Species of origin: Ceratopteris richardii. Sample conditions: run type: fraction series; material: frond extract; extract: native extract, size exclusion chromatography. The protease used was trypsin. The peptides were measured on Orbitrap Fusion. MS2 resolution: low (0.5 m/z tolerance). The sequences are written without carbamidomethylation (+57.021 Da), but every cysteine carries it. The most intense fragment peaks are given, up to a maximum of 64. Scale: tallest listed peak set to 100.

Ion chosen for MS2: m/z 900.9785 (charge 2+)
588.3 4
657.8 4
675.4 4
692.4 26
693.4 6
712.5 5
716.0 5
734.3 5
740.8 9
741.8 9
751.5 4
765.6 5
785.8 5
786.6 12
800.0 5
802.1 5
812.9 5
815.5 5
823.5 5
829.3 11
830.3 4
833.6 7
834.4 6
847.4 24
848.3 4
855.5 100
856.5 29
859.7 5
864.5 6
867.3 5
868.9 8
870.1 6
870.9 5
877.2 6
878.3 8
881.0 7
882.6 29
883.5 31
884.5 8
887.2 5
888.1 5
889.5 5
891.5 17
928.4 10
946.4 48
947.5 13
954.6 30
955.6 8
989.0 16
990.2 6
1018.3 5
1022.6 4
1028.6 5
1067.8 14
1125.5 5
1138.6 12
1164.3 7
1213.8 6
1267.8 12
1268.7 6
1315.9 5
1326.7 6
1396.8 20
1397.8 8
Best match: SM[Oxidation]AVEEALVPAVIVGSGR 0.90
Monoisotopic mass: 1799.9451 Da | Mass error: -1.5 ppm | Matched intensity: 51% | Cleavages seen: 8 of 17 | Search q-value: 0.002 | Source protein: Uncharacterized protein (KP509_06G037500, A0A8T2UM20) | Organism: Ceratopteris richardii | Specificity: one end was not made by the enzyme | Order not fixed by the main ion series: S1-V4, P10-V12, V14-R18
Marked peaks:
588.3 4 y6
657.8 4 none
675.4 4 none
692.4 26 none
693.4 6 none
712.5 5 none
716.0 5 none
734.3 5 b7
740.8 9 none
741.8 9 none
751.5 4 none
765.6 5 none
785.8 5 none
786.6 12 none
800.0 5 none
802.1 5 none
812.9 5 none
815.5 5 none
823.5 5 none
829.3 11 b8-18
830.3 4 b8-18 isotope
833.6 7 none
834.4 6 none
847.4 24 b8
848.3 4 b8 isotope
855.5 100 y9
856.5 29 y9 isotope
859.7 5 none
864.5 6 none
867.3 5 none
868.9 8 none
870.1 6 none
870.9 5 none
877.2 6 none
878.3 8 none
881.0 7 none
882.6 29 none
883.5 31 none
884.5 8 none
887.2 5 none
888.1 5 none
889.5 5 none
891.5 17 none
928.4 10 b9-18
946.4 48 b9
947.5 13 b9 isotope
954.6 30 y10
955.6 8 y10 isotope
989.0 16 none
990.2 6 none
1018.3 5 none
1022.6 4 none
1028.6 5 none
1067.8 14 y11
1125.5 5 none
1138.6 12 y12
1164.3 7 none
1213.8 6 b12
1267.8 12 y13
1268.7 6 y13 isotope
1315.9 5 none
1326.7 6 b13
1396.8 20 y14
1397.8 8 none